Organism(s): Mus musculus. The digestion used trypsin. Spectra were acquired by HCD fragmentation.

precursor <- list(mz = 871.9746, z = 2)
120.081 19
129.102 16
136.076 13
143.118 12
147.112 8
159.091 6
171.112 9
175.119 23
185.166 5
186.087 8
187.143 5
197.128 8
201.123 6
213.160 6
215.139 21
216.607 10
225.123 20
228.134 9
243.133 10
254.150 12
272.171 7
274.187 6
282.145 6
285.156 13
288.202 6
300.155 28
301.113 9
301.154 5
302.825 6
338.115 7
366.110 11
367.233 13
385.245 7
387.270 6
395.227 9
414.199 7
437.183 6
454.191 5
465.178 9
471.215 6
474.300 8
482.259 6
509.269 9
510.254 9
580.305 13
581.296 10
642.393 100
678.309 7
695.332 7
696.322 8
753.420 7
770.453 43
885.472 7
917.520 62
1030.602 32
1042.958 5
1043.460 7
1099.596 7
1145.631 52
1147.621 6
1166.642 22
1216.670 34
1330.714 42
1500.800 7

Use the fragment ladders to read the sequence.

Precursor (2+) at m/z 871.9746: neutral mass 1741.935 Da.

y ladder, read from the C-terminal end, beginning with water plus a proton (19.018):
y1 175.119: +156.101 = R
y2 274.187: +99.068 = V
y3 387.270: +113.083 = L/I
y4 474.300: +87.030 = S
y6 642.393: +168.093 = possibly A + P
y7 770.453: +128.060 = Q
y8 917.520: +147.067 = F
y9 1030.602: +113.082 = L/I
y10 1145.631: +115.029 = D
y11 1216.670: +71.039 = A
y12 1330.714: +114.044 = N
MH+ exceeds the last y ion by 412.23, corresponding to an unassigned stretch

The b series is read from the N-terminus and starts from a proton (1.007):
b2 243.133: +242.126 = possibly E + L/I, or K + N
b3 300.155: +57.022 = G

The complement of y 1330.714 lies 113.08 from b 300.155: L/I

Together the steps give <gap 242.126>GLNADLFQ<gap 168.093>SLVR, with each open stretch written as its mass. Leu and Ile weigh the same, so both are written L.

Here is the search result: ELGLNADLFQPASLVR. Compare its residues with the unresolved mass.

242.126 Da is EL, whose residues add up to 242.127.
168.093 Da is PA, whose residues add up to 168.090.
The whole peptide comes to 1741.936 Da, against 1741.935 measured.

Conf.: 99%
Fragment ions:
120.08,imm F
143.12,internal LG-CO
171.11,internal LG
175.12,y1
185.17,internal LV-CO
186.09,internal NA
201.12,internal SL
213.16,internal LV
215.14,a2
225.12,b2-H2O
228.13,internal LN
243.13,b2
274.19,y2
282.15,b3-H2O
285.16,internal GLN
300.16,b3
301.11,internal NAD
387.27,y3
395.23,b4-H2O
414.20,internal LNAD
474.30,y4
509.27,b5-H2O
510.25,b5-NH3
580.31,b6-H2O
581.30,b6-NH3
642.39,y6
695.33,b7-H2O
696.32,b7-NH3
753.42,y7-NH3
770.45,y7
917.52,y8
1030.60,y9
1145.63,y10
1216.67,y11
1330.71,y12